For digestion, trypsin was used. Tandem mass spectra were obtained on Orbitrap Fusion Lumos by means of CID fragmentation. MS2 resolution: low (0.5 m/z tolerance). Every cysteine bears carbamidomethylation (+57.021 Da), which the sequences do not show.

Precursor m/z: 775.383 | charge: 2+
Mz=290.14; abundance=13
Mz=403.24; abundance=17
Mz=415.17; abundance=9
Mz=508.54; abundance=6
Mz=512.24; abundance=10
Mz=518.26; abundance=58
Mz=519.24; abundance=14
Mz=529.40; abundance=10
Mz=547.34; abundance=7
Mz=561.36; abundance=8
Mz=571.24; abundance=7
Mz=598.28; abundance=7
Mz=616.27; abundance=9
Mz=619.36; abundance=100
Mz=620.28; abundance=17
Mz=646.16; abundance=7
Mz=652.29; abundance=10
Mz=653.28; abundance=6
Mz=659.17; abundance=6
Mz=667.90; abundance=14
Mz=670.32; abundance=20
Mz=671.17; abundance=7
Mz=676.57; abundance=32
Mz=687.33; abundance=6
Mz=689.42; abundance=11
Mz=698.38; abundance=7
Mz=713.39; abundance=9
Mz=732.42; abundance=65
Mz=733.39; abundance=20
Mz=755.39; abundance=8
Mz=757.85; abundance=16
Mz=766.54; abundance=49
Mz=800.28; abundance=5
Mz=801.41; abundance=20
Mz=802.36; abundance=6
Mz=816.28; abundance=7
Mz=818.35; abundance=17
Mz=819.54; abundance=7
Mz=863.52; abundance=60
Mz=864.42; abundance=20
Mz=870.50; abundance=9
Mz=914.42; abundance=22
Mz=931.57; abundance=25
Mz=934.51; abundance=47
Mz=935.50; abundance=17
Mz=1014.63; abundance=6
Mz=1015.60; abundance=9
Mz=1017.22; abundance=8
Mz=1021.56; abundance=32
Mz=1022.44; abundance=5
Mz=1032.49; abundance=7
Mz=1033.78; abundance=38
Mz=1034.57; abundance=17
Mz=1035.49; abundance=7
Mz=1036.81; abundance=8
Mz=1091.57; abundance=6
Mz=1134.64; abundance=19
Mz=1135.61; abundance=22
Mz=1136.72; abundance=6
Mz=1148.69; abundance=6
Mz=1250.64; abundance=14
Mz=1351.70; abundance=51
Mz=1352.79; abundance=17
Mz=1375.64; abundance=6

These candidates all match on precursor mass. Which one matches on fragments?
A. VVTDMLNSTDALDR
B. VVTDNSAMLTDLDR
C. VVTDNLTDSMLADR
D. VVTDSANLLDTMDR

The answer is B, VVTDNSAMLTDLDR.

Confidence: 0.99
Ion assignments:
619.36 → y5
732.42 → y6
863.52 → y7
518.26 → y4
1351.70 → y12
766.54 → precursor-H2O++
934.51 → y8
1021.56 → y9
676.57 → y12++
931.57 → b9
914.42 → b9-NH3
1135.61 → y10
864.42 → y7 13C
733.39 → y6 13C
670.32 → b7-NH3
801.41 → b8-NH3
403.24 → y3
818.35 → b8
620.28 → y5 13C
935.50 → y8 13C
1352.79 → y12 13C
519.24 → y4 13C
1250.64 → y11
290.14 → y2
529.40 → b5
512.24 → b5-NH3
415.17 → b4
616.27 → b6
1015.60 → b10-NH3
598.28 → b6-H2O
671.17 → b7-NH3 13C
1032.49 → b10
819.54 → b8 13C
802.36 → b8-NH3 13C
1136.72 → y10 13C
1375.64 → b13
1014.63 → b10-H2O
687.33 → b7
1022.44 → y9 13C
800.28 → b8-H2O